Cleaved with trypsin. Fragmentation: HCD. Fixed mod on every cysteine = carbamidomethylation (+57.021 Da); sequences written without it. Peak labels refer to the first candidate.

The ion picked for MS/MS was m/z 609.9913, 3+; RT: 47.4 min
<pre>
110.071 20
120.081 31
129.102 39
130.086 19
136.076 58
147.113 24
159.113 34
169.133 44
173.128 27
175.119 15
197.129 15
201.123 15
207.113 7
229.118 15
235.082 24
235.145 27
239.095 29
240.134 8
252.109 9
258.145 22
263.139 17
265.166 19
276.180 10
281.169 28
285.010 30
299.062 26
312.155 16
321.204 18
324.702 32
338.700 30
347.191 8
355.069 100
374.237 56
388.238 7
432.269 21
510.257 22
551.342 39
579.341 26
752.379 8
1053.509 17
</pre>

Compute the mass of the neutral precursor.
Taking the proton mass 1.00728 off the m/z and then multiplying by 3 gives 1826.952 Da.

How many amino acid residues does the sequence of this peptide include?
15 residues.

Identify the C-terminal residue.
Lysine, symbol K.

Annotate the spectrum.
147.113 y1 +K, 347.191 y3 +AE, 510.257 y4 +Y, 752.379 y6 +EL, 1053.509 y9 +DSV, 432.269 b3 +RFK, 579.341 b4 +F, 338.700 b5(2+) +P, 388.238 b6(2+) +V, 129.102 y1-18, 130.086 y1-17, 258.145 y2-18, 281.169 b4-18(2+), 276.180 a2, 551.342 a4, 312.155 internal-PVD, 120.081 immonium F, 136.076 immonium Y

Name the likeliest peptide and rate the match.
RFKFPVDSVELYAEK
ID confidence: high